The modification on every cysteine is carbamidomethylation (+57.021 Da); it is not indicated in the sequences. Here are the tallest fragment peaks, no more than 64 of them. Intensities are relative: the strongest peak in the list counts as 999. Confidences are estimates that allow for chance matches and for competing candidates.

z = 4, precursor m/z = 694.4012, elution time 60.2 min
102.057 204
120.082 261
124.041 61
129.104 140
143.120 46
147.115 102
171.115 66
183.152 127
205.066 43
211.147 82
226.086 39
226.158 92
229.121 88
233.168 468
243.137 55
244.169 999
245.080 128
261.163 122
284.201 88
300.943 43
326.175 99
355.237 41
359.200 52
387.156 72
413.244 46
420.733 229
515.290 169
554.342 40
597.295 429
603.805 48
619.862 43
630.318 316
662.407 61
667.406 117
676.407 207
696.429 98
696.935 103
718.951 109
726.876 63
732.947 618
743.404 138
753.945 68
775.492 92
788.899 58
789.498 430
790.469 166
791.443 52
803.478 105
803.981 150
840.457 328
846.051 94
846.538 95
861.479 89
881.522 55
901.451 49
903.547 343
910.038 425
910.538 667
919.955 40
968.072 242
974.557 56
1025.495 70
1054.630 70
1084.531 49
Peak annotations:
102.057	imm(E)
129.104	y1-H2O
143.120	a2
147.115	y1
171.115	b2
183.152	int(PL-CO)
211.147	int(PL)
226.158	y2-H2O
229.121	int(LD)
244.169	y2
245.080	int(DE)
284.201	b3
326.175	int(PLN[Deamidated])
355.237	b4
359.200	y3
387.156	int(N[Deamidated]GVD)
420.733	y8²⁺
515.290	y5
554.342	b6
597.295	int(PLN[Deamidated]GVD)
619.862	b12²⁺
630.318	y6
667.406	b13-H2O²⁺
676.407	b13²⁺
732.947	b14²⁺
743.404	y7
789.498	b15²⁺
840.457	y8
903.547	b17²⁺
968.072	b18²⁺
1054.630	b10
1084.531	y10
Proposed sequence: LGIAQAIIHHPSLLILDEPLN[Deamidated]GVDPK
Certainty: 0.99
Modified residues: deamidation on N21
Formula: C127H208N32O37
Mass error: +13.6 ppm
Bond coverage: 18 of 25
Protein: ABC transporter ATP-binding protein (RAK27_10390, A0AAW9K749)
Protein's organism: Carnobacterium maltaromaticum
Observed mass: 2773.576 Da

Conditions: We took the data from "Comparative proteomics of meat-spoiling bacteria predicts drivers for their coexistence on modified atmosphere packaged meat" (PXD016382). Conditions of this sample: material: bacterial cells; medium: meat simulation medium; time: exponential growth phase. Digested with trypsin. Setup: Q Exactive HF-X, HCD.